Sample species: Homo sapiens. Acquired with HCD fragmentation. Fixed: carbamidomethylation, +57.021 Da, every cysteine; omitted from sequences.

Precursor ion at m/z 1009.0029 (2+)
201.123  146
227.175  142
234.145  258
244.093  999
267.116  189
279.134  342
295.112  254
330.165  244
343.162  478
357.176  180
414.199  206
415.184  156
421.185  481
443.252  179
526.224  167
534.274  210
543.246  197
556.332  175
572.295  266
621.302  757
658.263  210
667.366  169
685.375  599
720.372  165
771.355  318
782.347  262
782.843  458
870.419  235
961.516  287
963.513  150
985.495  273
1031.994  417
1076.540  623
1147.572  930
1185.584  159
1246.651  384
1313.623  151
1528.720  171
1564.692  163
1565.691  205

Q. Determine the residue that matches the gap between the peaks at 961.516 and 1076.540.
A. The interval measures 115.024 and matches asparagine (N) with deamidation, residue mass 115.027.

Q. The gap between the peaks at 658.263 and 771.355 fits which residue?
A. They sit 113.092 apart, and that matches leucine or isoleucine (L/I) (residue mass 113.084).

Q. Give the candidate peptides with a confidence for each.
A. DQVAEDLVAN(deam)GALVSICNK (confident)

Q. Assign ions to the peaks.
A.
internal SI: 201.123
b2: 244.093
b3: 343.162
internal N(deam)GAL: 357.176
b4: 414.199
internal VAED: 415.184
y3: 421.185
b5-NH3: 526.224
y4: 534.274
b5: 543.246
y5: 621.302
b6: 658.263
y6: 720.372
b7: 771.355
b8: 870.419
y9: 961.516
y10: 1076.540
y11: 1147.572
y12: 1246.651

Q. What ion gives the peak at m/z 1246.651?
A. m/z: 1246.651 | Ion: y12 | Description: the last 12 residues (VANGALVSICNK), charge 1+

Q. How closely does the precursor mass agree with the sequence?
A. The mass error is +3.9 ppm, as the calculated m/z is 1008.9990.